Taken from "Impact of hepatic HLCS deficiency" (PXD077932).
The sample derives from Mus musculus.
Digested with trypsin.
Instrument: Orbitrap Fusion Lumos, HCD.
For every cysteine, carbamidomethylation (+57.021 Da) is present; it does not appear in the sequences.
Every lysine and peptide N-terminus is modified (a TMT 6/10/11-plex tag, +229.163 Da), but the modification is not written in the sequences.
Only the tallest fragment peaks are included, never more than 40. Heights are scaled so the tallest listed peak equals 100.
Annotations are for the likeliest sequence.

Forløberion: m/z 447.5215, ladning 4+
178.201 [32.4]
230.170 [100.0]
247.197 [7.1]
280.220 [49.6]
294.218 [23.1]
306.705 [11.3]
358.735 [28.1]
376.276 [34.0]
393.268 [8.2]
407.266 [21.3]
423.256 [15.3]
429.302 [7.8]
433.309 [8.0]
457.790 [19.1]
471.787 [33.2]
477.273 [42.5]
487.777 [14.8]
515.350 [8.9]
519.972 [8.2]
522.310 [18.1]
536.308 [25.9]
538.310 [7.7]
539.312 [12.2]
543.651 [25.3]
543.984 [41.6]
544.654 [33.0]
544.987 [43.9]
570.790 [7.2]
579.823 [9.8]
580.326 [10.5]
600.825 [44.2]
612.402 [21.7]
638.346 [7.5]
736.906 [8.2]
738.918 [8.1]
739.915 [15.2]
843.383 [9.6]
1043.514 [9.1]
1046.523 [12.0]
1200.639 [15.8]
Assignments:
376.276  y1
358.735  y4++
423.256  y5++
487.777  y6++
1200.639  y8
600.825  y8++
294.218  b1++
407.266  b3++
471.787  b4++
536.308  b5++
579.823  b6++
515.350  y2-NH3
612.402  y3-NH3
306.705  y3-NH3++
230.170  intact tag
580.326  b6++ isotope
Interpretation: KPEEESPRK [99%]
Modified residues: only the fixed ones
Formula: C70[13C]12H138N17[15N]3O23
Monoisotopic mass: 1786.0557 Da
Bond coverage: 6 of 8
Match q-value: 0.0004
Taxon: Mus musculus
Measured neutral mass: 1786.057 Da